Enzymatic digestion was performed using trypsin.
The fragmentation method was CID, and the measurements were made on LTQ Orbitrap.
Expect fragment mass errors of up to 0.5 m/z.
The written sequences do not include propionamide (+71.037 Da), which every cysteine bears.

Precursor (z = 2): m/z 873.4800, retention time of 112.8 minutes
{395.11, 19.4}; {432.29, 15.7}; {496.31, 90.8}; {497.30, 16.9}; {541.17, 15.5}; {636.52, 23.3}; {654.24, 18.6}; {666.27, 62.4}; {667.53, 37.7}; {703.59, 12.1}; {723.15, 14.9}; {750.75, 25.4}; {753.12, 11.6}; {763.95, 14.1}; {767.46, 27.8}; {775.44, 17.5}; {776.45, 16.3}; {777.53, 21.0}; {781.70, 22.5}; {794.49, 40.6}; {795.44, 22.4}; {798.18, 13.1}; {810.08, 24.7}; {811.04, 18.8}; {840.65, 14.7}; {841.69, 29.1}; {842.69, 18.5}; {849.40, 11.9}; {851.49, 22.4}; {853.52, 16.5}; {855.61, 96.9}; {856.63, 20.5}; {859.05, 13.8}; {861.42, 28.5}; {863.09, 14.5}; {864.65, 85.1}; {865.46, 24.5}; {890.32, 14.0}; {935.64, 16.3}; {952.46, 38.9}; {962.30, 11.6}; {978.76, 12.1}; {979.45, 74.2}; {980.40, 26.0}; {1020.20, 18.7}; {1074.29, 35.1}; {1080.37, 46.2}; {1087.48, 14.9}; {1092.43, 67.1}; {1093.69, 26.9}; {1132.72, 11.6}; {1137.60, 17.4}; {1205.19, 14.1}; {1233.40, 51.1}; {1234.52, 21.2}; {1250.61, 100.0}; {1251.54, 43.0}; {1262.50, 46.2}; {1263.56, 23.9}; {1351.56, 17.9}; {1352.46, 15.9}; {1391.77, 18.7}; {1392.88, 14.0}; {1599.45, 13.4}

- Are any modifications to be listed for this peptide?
  Yes, it is modified: oxidation on M16.

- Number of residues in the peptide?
  The peptide has 17 residues.

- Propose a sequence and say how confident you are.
  ALGLEGLLNAQGITTM[Oxidation]K (confidence 99%)

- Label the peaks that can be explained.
  y3 at 395.11, y4 at 496.31, y6 at 666.27, y7 at 794.49, y9 at 979.45, y10 at 1092.43, y12 at 1262.50, y13 at 1391.77, y14(2+) at 753.12, b6 at 541.17, b7 at 654.24, b8 at 767.46, b10 at 952.46, b11 at 1080.37, b12 at 1137.60, b13 at 1250.61, b14 at 1351.56, y9-NH3 at 962.30, prec-H2O(2+) at 864.65, y4+i at 497.30, y7+i at 795.44, y9+i at 980.40, b13+i at 1251.54, y12+i at 1263.56, b14+i at 1352.46, y13+i at 1392.88

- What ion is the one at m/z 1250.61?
  m/z 1250.61 corresponds to b13, i.e. the first 13 residues (ALGLEGLLNAQGI), charge 1+.

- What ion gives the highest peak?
  m/z 1250.61 represents b13, namely the first 13 residues (ALGLEGLLNAQGI), charge 1+.

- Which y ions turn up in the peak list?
  y3, y4, y6, y7, y9, y10, y12, y13 and y14.

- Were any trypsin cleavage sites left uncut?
  None.